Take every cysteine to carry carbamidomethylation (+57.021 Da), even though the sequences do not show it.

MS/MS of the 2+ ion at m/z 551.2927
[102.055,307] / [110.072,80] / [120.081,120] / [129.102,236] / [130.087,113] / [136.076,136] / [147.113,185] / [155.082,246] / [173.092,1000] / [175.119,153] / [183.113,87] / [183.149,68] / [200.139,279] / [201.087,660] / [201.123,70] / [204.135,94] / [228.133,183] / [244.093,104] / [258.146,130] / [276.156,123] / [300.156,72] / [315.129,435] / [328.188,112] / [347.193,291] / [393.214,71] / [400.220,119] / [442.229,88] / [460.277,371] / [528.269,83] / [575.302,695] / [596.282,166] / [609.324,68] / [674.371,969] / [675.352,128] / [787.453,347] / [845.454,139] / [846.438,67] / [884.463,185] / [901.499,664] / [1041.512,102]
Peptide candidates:
  AENLVDLAEK: 99%
Precursor mass error: -0.5 ppm | Matched intensity: 77% | Bond coverage: 8 of 9 | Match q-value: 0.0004 | Protein match: Methyltransferase OMS1, mitochondrial (OMS1, Q06668) | Location: 301-310 | Precursor neutral mass: 1100.571 Da | Residues the ladder does not order: A1-E2
Fragment matches: y1 = 147.113, y2 = 276.156, y3 = 347.193, y4 = 460.277, y5 = 575.302, y6 = 674.371, y7 = 787.453, y8 = 901.499, b2 = 201.087, b3 = 315.129, y1-H2O = 129.102, y1-NH3 = 130.087, y2-H2O = 258.146, a2 = 173.092, int NL-CO = 200.139, int NL = 228.133, int EN = 244.093, int DLA = 300.156, int LVD = 328.188, int NLVD = 442.229, Imm-E = 102.055

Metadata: The biological material was derived from Saccharomyces cerevisiae. Peptides were generated by digestion with trypsin. Instrument for these spectra: Orbitrap Exploris 480.